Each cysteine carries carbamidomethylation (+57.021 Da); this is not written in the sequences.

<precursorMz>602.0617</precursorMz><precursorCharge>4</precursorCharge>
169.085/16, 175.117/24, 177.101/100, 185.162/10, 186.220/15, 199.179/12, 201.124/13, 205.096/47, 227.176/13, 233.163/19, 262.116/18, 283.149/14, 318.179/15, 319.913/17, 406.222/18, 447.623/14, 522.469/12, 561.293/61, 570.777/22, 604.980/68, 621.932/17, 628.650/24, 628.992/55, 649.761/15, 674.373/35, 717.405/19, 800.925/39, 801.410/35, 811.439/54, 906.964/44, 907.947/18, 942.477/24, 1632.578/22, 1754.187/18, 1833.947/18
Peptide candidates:
- GFGFIAPDGGSKDVFVHISAVER	90%
Molecular formula: C110H165N29O32
Calculated mass: 2404.2175 Da
Share of listed intensity explained: 60%
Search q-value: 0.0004
Observed mass: 2404.218 Da
Order taken from the database: G1-F2, F4-I5, P7-D8, G9-V16, S19-E22
Identified fragments: y1 175.117; y5 561.293; y6 674.373; y7 811.439; y7 2+ 406.222; y15 2+ 800.925; y17 2+ 906.964; y17 3+ 604.980; y18 2+ 942.477; y18 3+ 628.650; b2 205.096; b3 262.116; a2 177.101; int IS 201.124; int GFI 318.179

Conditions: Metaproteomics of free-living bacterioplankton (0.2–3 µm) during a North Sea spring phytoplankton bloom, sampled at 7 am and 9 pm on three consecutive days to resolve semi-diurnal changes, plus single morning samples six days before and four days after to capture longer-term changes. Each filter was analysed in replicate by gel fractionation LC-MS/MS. The digesting enzyme was trypsin. Instrument and fragmentation method: Q Exactive, HCD.